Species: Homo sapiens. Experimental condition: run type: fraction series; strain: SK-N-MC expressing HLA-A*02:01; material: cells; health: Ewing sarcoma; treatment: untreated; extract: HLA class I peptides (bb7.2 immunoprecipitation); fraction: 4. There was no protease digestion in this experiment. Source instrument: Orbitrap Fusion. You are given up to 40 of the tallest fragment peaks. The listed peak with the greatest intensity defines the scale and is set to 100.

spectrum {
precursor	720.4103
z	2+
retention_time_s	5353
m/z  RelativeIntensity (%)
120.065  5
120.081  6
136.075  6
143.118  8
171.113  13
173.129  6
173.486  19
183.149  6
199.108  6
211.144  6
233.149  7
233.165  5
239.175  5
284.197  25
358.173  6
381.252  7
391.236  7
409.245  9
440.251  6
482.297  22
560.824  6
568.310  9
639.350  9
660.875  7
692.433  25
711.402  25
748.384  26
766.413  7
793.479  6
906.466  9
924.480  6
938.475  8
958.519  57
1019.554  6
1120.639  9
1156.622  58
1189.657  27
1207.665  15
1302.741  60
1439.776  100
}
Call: GLLPTPITQQASLT 99%
Modified residues: none
Theoretical neutral mass: 1438.8031 Da
Cleavages seen: 9 of 13
Protein match: Protein PRRC1 (PRRC1, Q96M27)
Protein positions: 165-178
What each peak is:
120.065: y1
143.118: a2
171.113: b2
183.149: internal LP-28
199.108: internal PT
211.144: internal LP
233.149: y2
284.197: b3
358.173: internal TQQ
381.252: b4
409.245: internal LPTP
440.251: internal PITQ
482.297: b5
568.310: internal PITQQ
639.350: internal PITQQA
692.433: b7
711.402: precursor-18^2+
748.384: y7
793.479: b8
958.519: y9
1120.639: b11
1156.622: y11
1189.657: b12-18
1207.665: b12
1302.741: b13-18